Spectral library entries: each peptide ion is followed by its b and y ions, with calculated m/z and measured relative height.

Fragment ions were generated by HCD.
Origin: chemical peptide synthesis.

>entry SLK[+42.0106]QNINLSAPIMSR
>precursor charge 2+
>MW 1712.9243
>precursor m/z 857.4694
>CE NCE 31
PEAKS
MZ 175.1190 INT 70 "y1"
MZ 262.1510 INT 60 "y2"
MZ 371.2289 INT 410 "b3"
MZ 393.1915 INT 60 "y3"
MZ 603.3283 INT 649 "y5"
MZ 613.3304 INT 180 "b5"
MZ 674.3654 INT 280 "y6"
MZ 726.4145 INT 210 "b6"
MZ 761.3975 INT 549 "y7"
MZ 874.4815 INT 270 "y8"
MZ 953.5414 INT 40 "b8"
MZ 988.5244 INT 999 "y9"
MZ 1101.6085 INT 300 "y10"
MZ 1215.6514 INT 509 "y11"
MZ 1343.7100 INT 350 "y12"

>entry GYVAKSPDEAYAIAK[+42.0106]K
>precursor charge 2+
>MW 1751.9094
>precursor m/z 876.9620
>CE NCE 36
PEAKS
MZ 147.1128 INT 160 "y1"
MZ 221.0921 INT 999 "b2"
MZ 317.2183 INT 619 "y2"
MZ 320.1605 INT 939 "b3"
MZ 388.2554 INT 599 "y3"
MZ 391.1976 INT 190 "b4"
MZ 501.3395 INT 250 "y4"
MZ 509.7456 INT 30 "b10(2+)"
MZ 572.3766 INT 230 "y5"
MZ 574.3033 INT 40 "y10(2+)"
MZ 606.3246 INT 260 "b6"
MZ 735.4399 INT 150 "y6"
MZ 806.4771 INT 110 "y7"
MZ 935.5197 INT 90 "y8"
MZ 1018.4840 INT 160 "b10"
MZ 1050.5466 INT 40 "y9"
MZ 1147.5994 INT 350 "y10"
MZ 1234.6313 INT 320 "y11"
MZ 1252.5845 INT 70 "b12"
MZ 1362.7263 INT 110 "y12"
MZ 1433.7634 INT 80 "y13"

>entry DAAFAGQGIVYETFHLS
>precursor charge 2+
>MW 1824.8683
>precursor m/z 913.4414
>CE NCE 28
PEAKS
MZ 106.0499 INT 30 "y1"
MZ 110.0706 INT 40 "imm. H"
MZ 187.0713 INT 300 "b2"
MZ 219.1339 INT 30 "y2"
MZ 258.1085 INT 999 "b3"
MZ 356.1928 INT 230 "y3"
MZ 405.1768 INT 529 "b4"
MZ 476.2140 INT 350 "b5"
MZ 503.2613 INT 110 "y4"
MZ 533.2354 INT 100 "b6"
MZ 604.3090 INT 250 "y5"
MZ 661.2940 INT 110 "b7"
MZ 675.8381 INT 70 "y12(2+)"
MZ 711.3566 INT 60 "y13(2+)"
MZ 718.3155 INT 180 "b8"
MZ 733.3515 INT 210 "y6"
MZ 784.8908 INT 110 "y14(2+)"
MZ 804.3781 INT 30 "b15(2+)"
MZ 820.4094 INT 40 "y15(2+)"
MZ 831.3995 INT 150 "b9"
MZ 860.9201 INT 60 "b16(2+)"
MZ 896.4149 INT 549 "y7"
MZ 930.4680 INT 70 "b10"
MZ 995.4833 INT 549 "y8"
MZ 1093.5312 INT 30 "b11"
MZ 1108.5674 INT 110 "y9"
MZ 1165.5887 INT 539 "y10"
MZ 1293.6473 INT 90 "y11"
MZ 1350.6688 INT 500 "y12"
MZ 1421.7059 INT 270 "y13"

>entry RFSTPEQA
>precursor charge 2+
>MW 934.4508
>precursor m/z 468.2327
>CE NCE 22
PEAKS
MZ 218.1135 INT 260 "y2"
MZ 295.1583 INT 160 "b5(2+)"
MZ 304.1768 INT 20 "b2"
MZ 347.1561 INT 10 "y3"
MZ 359.6796 INT 430 "b6(2+)"
MZ 391.2088 INT 40 "b3"
MZ 423.7089 INT 290 "b7(2+)"
MZ 444.2089 INT 150 "y4"
MZ 492.2565 INT 999 "b4"
MZ 545.2566 INT 20 "y5"
MZ 589.3093 INT 10 "b5"
MZ 718.3519 INT 999 "b6"
MZ 846.4105 INT 70 "b7"

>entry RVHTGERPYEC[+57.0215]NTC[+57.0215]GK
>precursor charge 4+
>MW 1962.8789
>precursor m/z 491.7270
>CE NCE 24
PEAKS
MZ 197.1215 INT 666 "b3(2+)"
MZ 247.6453 INT 333 "b4(2+)"
MZ 393.2357 INT 999 "b3"
MZ 409.2073 INT 333 "b10(3+)"
MZ 465.2126 INT 666 "y4"
MZ 524.5574 INT 999 "y13(3+)"
MZ 579.2555 INT 666 "y5"
MZ 613.3073 INT 333 "b10(2+)"
MZ 735.8087 INT 999 "y12(2+)"
MZ 786.3325 INT 666 "y13(2+)"

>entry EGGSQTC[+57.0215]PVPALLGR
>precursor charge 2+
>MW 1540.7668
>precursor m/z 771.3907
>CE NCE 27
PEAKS
MZ 175.1190 INT 20 "y1"
MZ 232.1404 INT 140 "y2"
MZ 331.1248 INT 10 "b4"
MZ 345.2245 INT 110 "y3"
MZ 458.3085 INT 70 "y4"
MZ 459.1834 INT 50 "b5"
MZ 491.7787 INT 40 "y9(2+)"
MZ 529.3456 INT 20 "y5"
MZ 560.2311 INT 50 "b6"
MZ 606.3319 INT 30 "y11(2+)"
MZ 626.3984 INT 729 "y6"
MZ 720.2617 INT 90 "b7"
MZ 725.4669 INT 40 "y7"
MZ 822.5196 INT 999 "y8"
MZ 916.3829 INT 90 "b9"
MZ 982.5502 INT 400 "y9"
MZ 1083.5979 INT 320 "y10"
MZ 1197.5569 INT 20 "b12"
MZ 1211.6565 INT 40 "y11"
MZ 1310.6409 INT 20 "b13"

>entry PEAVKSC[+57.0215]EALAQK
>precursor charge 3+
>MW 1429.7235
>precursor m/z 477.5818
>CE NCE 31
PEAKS
MZ 147.1128 INT 490 "y1"
MZ 227.1026 INT 639 "b2"
MZ 275.1714 INT 200 "y2"
MZ 298.1397 INT 320 "b3"
MZ 306.6712 INT 50 "b6(2+)"
MZ 346.2085 INT 360 "y3"
MZ 386.6866 INT 50 "b7(2+)"
MZ 397.2082 INT 220 "b4"
MZ 410.2051 INT 40 "y7(2+)"
MZ 451.2078 INT 80 "b8(2+)"
MZ 453.7211 INT 20 "y8(2+)"
MZ 459.2926 INT 200 "y4"
MZ 486.7264 INT 420 "b9(2+)"
MZ 517.7686 INT 629 "y9(2+)"
MZ 525.3031 INT 40 "b5"
MZ 530.3297 INT 270 "y5"
MZ 543.2684 INT 190 "b10(2+)"
MZ 567.3028 INT 310 "y10(2+)"
MZ 578.7870 INT 80 "b11(2+)"
MZ 602.8214 INT 829 "y11(2+)"
MZ 612.3351 INT 30 "b6"
MZ 642.8163 INT 20 "b12(2+)"
MZ 659.3723 INT 270 "y6"
MZ 667.3427 INT 999 "y12(2+)"
MZ 819.4029 INT 190 "y7"
MZ 901.4084 INT 20 "b8"
MZ 906.4349 INT 729 "y8"
MZ 972.4455 INT 200 "b9"
MZ 1034.5299 INT 250 "y9"
MZ 1085.5295 INT 50 "b10"
MZ 1133.5983 INT 40 "y10"
MZ 1156.5667 INT 80 "b11"

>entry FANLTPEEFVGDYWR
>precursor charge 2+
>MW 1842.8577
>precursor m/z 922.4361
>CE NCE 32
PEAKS
MZ 175.1190 INT 90 "y1"
MZ 219.1128 INT 60 "b2"
MZ 333.1557 INT 200 "b3"
MZ 446.2398 INT 30 "b4"
MZ 524.2616 INT 130 "y3"
MZ 547.2875 INT 40 "b5"
MZ 649.2960 INT 50 "y10(2+)"
MZ 696.3100 INT 80 "y5"
MZ 795.3784 INT 50 "y6"
MZ 942.4468 INT 70 "y7"
MZ 1071.4894 INT 70 "y8"
MZ 1200.5320 INT 60 "y9"
MZ 1297.5848 INT 999 "y10"
MZ 1398.6324 INT 170 "y11"
MZ 1511.7166 INT 90 "y12"

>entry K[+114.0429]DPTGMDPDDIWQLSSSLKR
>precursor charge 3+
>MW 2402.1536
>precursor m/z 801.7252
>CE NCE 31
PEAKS
MZ 175.1190 INT 120 "y1"
MZ 295.6847 INT 30 "y5(2+)"
MZ 339.2007 INT 40 "y6(2+)"
MZ 358.1721 INT 549 "b2"
MZ 395.7427 INT 50 "y7(2+)"
MZ 416.2980 INT 30 "y3"
MZ 459.7720 INT 30 "y8(2+)"
MZ 503.3300 INT 50 "y4"
MZ 552.8116 INT 140 "y9(2+)"
MZ 556.2725 INT 50 "b4"
MZ 590.3621 INT 120 "y5"
MZ 593.7377 INT 60 "b10(2+)"
MZ 609.3537 INT 40 "y10(2+)"
MZ 650.2797 INT 40 "b11(2+)"
MZ 666.8671 INT 30 "y11(2+)"
MZ 677.3940 INT 440 "y6"
MZ 743.3194 INT 50 "b12(2+)"
MZ 744.3345 INT 100 "b6"
MZ 772.9070 INT 430 "y13(2+)"
MZ 790.4781 INT 480 "y7"
MZ 807.3486 INT 40 "b13(2+)"
MZ 830.4205 INT 70 "y14(2+)"
MZ 859.3615 INT 170 "b7"
MZ 895.9407 INT 50 "y15(2+)"
MZ 918.5367 INT 430 "y8"
MZ 924.4515 INT 220 "y16(2+)"
MZ 974.9753 INT 110 "y17(2+)"
MZ 1023.5016 INT 999 "y18(2+)"
MZ 1081.0151 INT 80 "y19(2+)"
MZ 1104.6160 INT 320 "y9"
MZ 1186.4681 INT 110 "b10"
MZ 1217.7001 INT 40 "y10"
MZ 1299.5521 INT 120 "b11"
MZ 1544.8068 INT 130 "y13"
MZ 1659.8336 INT 30 "y14"

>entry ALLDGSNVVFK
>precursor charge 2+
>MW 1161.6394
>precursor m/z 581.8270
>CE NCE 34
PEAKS
MZ 147.1128 INT 70 "y1"
MZ 185.1284 INT 519 "b2"
MZ 294.1812 INT 160 "y2"
MZ 298.2125 INT 30 "b3"
MZ 393.2496 INT 160 "y3"
MZ 489.7664 INT 60 "y9(2+)"
MZ 492.3181 INT 50 "y4"
MZ 606.3610 INT 40 "y5"
MZ 693.3930 INT 60 "y6"
MZ 750.4145 INT 180 "y7"
MZ 865.4414 INT 999 "y8"
MZ 978.5255 INT 360 "y9"

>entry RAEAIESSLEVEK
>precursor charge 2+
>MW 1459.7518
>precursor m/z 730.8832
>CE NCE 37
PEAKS
MZ 147.1128 INT 350 "y1"
MZ 228.1455 INT 20 "b2"
MZ 276.1554 INT 290 "y2"
MZ 335.6796 INT 130 "b6(2+)"
MZ 357.1881 INT 90 "b3"
MZ 375.2238 INT 190 "y3"
MZ 379.1956 INT 10 "b7(2+)"
MZ 422.7116 INT 10 "b8(2+)"
MZ 428.2252 INT 70 "b4"
MZ 504.2664 INT 70 "y4"
MZ 541.3093 INT 190 "b5"
MZ 543.7749 INT 10 "b10(2+)"
MZ 617.3505 INT 20 "y5"
MZ 670.3519 INT 240 "b6"
MZ 704.3825 INT 10 "y6"
MZ 757.3839 INT 100 "b7"
MZ 791.4146 INT 20 "y7"
MZ 844.4159 INT 470 "b8"
MZ 920.4571 INT 20 "y8"
MZ 957.5000 INT 300 "b9"
MZ 1086.5426 INT 999 "b10"
MZ 1104.5782 INT 10 "y10"
MZ 1185.6110 INT 110 "b11"
MZ 1314.6536 INT 120 "b12"

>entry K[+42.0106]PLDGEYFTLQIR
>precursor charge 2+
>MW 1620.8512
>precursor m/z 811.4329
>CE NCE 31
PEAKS
MZ 175.1190 INT 130 "y1"
MZ 268.1656 INT 310 "b2"
MZ 288.2030 INT 50 "y2"
MZ 381.2496 INT 539 "b3"
MZ 416.2616 INT 100 "y3"
MZ 496.2766 INT 230 "b4"
MZ 529.3456 INT 100 "y4"
MZ 553.2980 INT 30 "b5"
MZ 630.3933 INT 220 "y5"
MZ 677.8537 INT 30 "y11(2+)"
MZ 682.3406 INT 90 "b6"
MZ 726.3801 INT 579 "y12(2+)"
MZ 777.4617 INT 360 "y6"
MZ 845.4039 INT 40 "b7"
MZ 940.5251 INT 470 "y7"
MZ 992.4724 INT 10 "b8"
MZ 1069.5676 INT 140 "y8"
MZ 1126.5891 INT 759 "y9"
MZ 1241.6161 INT 999 "y10"
MZ 1354.7002 INT 579 "y11"
MZ 1451.7529 INT 440 "y12"

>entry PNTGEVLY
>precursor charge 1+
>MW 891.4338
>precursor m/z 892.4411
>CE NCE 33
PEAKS
MZ 212.1030 INT 539 "b2"
MZ 295.1652 INT 40 "y2"
MZ 313.1506 INT 470 "b3"
MZ 370.1721 INT 160 "b4"
MZ 499.2147 INT 999 "b5"
MZ 598.2831 INT 480 "b6"
MZ 681.3454 INT 10 "y6"
MZ 711.3672 INT 100 "b7"